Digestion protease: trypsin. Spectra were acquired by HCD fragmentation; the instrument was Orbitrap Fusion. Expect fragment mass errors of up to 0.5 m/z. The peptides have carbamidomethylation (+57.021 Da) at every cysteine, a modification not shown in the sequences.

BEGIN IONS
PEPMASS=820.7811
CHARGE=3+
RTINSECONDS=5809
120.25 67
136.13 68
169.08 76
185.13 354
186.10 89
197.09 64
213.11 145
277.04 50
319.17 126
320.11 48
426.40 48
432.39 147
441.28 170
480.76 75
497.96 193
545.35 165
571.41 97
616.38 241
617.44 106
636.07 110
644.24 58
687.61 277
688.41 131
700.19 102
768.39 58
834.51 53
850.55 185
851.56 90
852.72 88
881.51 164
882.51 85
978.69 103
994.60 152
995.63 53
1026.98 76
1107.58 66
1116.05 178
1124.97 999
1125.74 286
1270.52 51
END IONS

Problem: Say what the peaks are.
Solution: 319.17 is y3 +SGR | 432.39 is y4 +L | 545.35 is y5 +L | 616.38 is y6 +A | 687.61 is y7 +A | 850.55 is y8 +Y | 978.69 is y9 +Q | 1107.58 is y10 +E | 1026.98 is y18^2+ | 1124.97 is y20^2+ +PV | 213.11 is b2 +VI | 185.13 is a2 | 1116.05 is y20-H2O^2+ or y20-NH3^2+ | 120.25 is Imm-F | 136.13 is Imm-Y | 617.44 is y6 M+1 | 688.41 is y7 M+1

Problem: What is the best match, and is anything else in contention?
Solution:
* VIPVNDRGEIIFEQYAALLSGR: 0.99

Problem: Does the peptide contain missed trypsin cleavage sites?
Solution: 1; cleavage was missed after R7.

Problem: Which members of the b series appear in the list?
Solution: b2.